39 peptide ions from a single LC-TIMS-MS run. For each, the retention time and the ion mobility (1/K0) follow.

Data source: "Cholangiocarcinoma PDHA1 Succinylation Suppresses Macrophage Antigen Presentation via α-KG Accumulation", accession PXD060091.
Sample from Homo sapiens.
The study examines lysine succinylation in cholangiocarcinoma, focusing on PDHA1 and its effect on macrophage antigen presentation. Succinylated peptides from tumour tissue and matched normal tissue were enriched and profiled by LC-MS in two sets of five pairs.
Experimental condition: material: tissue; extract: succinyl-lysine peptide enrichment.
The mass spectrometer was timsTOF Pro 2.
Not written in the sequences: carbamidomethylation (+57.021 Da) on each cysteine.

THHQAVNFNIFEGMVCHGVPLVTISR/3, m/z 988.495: 51.9 min, 1/K0 1.079
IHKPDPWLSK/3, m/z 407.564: 14.4 min, 1/K0 0.768
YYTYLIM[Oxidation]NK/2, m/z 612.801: 30.7 min, 1/K0 0.964
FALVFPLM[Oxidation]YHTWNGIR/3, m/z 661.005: 55.3 min, 1/K0 0.941
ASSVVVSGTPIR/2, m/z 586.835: 22.9 min, 1/K0 0.918
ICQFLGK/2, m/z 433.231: 22.1 min, 1/K0 0.830
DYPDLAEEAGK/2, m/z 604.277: 25.4 min, 1/K0 0.906
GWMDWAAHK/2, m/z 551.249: 35.1 min, 1/K0 0.870
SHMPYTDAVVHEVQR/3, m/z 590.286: 23.4 min, 1/K0 0.891
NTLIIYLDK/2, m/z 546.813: 42.3 min, 1/K0 0.893
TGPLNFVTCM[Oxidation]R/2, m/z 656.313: 35.7 min, 1/K0 0.947
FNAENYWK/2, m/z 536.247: 29.4 min, 1/K0 0.866
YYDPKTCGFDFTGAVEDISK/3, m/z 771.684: 47.0 min, 1/K0 0.935
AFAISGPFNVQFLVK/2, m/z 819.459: 58.7 min, 1/K0 1.106
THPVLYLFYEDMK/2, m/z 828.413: 49.8 min, 1/K0 1.094
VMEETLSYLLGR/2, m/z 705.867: 51.9 min, 1/K0 1.036
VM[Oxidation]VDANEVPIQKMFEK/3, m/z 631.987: 42.1 min, 1/K0 0.955
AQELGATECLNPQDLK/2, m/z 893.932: 33.0 min, 1/K0 1.124
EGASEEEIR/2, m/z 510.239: 8.5 min, 1/K0 0.844
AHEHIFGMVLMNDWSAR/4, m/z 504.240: 46.5 min, 1/K0 0.858
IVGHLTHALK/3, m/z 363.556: 10.0 min, 1/K0 0.728
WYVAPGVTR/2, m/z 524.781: 30.2 min, 1/K0 0.861
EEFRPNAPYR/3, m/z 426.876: 15.6 min, 1/K0 0.815
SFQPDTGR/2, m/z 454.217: 9.8 min, 1/K0 0.799
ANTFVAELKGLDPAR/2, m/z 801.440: 42.5 min, 1/K0 1.161
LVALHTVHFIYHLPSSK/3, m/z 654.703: 35.8 min, 1/K0 0.954
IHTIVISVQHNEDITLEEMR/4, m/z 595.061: 39.3 min, 1/K0 0.884
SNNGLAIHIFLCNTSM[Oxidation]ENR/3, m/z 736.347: 43.1 min, 1/K0 0.902
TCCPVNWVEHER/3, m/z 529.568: 24.9 min, 1/K0 0.824
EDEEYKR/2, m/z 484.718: 6.1 min, 1/K0 0.830
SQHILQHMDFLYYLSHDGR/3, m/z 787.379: 46.8 min, 1/K0 1.015
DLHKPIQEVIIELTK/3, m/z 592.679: 50.8 min, 1/K0 0.890
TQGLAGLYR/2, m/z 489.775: 26.0 min, 1/K0 0.837
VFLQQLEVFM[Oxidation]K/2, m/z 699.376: 51.4 min, 1/K0 1.018
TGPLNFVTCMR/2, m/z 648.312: 44.1 min, 1/K0 0.943
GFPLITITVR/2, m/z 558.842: 52.8 min, 1/K0 0.905
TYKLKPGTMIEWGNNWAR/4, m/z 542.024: 38.8 min, 1/K0 0.798
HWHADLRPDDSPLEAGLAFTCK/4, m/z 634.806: 42.0 min, 1/K0 0.916
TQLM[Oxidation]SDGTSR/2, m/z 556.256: 7.1 min, 1/K0 0.859